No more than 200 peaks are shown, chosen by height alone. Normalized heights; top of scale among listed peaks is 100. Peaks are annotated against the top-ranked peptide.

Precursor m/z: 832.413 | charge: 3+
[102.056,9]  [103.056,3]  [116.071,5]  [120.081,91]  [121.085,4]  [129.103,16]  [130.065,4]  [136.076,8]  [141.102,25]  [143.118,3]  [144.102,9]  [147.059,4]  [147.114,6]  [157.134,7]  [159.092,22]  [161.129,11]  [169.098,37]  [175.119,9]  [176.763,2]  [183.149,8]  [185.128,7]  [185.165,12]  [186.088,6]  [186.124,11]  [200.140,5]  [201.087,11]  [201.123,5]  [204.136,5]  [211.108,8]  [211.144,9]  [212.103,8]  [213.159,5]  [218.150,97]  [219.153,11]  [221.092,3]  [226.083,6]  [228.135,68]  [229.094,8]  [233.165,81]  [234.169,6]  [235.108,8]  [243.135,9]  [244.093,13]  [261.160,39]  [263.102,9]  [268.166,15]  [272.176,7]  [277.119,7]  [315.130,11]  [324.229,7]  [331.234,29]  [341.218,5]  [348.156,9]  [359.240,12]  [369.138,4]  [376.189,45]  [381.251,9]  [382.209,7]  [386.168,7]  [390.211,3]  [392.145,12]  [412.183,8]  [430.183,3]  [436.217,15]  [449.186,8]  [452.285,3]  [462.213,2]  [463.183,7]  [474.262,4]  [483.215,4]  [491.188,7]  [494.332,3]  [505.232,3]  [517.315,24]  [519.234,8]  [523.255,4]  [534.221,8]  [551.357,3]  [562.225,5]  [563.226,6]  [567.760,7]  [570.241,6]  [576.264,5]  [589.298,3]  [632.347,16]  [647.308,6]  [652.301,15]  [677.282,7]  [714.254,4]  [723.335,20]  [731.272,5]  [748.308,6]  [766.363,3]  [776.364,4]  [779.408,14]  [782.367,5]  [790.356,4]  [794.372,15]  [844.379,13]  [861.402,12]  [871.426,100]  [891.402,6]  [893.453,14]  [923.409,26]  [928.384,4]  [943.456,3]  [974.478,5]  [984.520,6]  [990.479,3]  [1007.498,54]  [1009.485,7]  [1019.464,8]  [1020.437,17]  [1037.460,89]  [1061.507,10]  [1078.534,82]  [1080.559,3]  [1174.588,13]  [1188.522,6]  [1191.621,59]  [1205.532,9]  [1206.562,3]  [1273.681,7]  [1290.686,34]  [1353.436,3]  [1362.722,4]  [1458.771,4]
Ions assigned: no ion series assigned
Top hit: no reliable match
Observed mass: 2494.217 Da

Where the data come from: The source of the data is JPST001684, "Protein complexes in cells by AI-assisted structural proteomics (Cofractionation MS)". The sample was obtained from Bacillus subtilis subsp. subtilis str. 168. Recorded for this sample: strain: 168. Enzyme: trypsin. The spectra were recorded on Q Exactive.